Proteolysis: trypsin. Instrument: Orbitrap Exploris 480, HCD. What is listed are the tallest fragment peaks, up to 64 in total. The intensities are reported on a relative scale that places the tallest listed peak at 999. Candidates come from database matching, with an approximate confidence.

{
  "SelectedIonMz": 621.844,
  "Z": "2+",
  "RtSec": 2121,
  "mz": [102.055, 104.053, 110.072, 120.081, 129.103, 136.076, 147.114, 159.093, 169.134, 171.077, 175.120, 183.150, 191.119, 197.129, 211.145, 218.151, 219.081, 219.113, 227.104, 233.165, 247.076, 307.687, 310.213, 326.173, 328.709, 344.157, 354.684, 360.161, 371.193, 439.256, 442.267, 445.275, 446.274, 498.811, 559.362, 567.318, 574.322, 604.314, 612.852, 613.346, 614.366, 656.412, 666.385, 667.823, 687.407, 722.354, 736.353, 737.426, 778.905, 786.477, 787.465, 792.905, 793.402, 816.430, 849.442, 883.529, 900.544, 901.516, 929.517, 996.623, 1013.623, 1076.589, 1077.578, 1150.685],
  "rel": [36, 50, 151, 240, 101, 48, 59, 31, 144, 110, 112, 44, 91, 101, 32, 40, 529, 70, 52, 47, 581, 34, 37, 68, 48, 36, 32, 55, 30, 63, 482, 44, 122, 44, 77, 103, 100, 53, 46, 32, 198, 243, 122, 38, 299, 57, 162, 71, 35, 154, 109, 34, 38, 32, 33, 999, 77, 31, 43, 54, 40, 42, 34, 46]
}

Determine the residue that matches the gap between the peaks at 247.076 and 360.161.
Delta = 113.085; match: leucine or isoleucine (L/I) (residue mass 113.084).

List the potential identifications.
DMLPVLEQVAK
P(correct): 0.99
Next best: none in contention

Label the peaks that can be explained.
147.114 (y1 +K) | 218.151 (y2 +A) | 445.275 (y4 +QV) | 574.322 (y5 +E) | 687.407 (y6 +L) | 786.477 (y7 +V) | 883.529 (y8 +P) | 442.267 (y8++) | 996.623 (y9 +L) | 498.811 (y9++) | 247.076 (b2 +DM) | 360.161 (b3 +L) | 129.103 (y1-H2O) | 219.081 (a2) | 169.134 (internal PV-CO) | 183.150 (internal LP-CO) | 197.129 (internal PV) | 211.145 (internal LP) | 310.213 (internal LPV) | 371.193 (internal LEQ) | 439.256 (internal PVLE) | 567.318 (internal PVLEQ) | 666.385 (internal PVLEQV) | 102.055 (imm(E)) | 104.053 (imm(M))
Apparently also in the isolation window: WGHGNALAQVYHHIIMPLATVR, 4+, precursor 621.84. Ions: 175.120 (y1) | 446.274 (y4) | 559.362 (y5) | 656.412 (y6) | 736.353 (b7) | 900.544 (y8) | 1013.623 (y9) | 1150.685 (y10)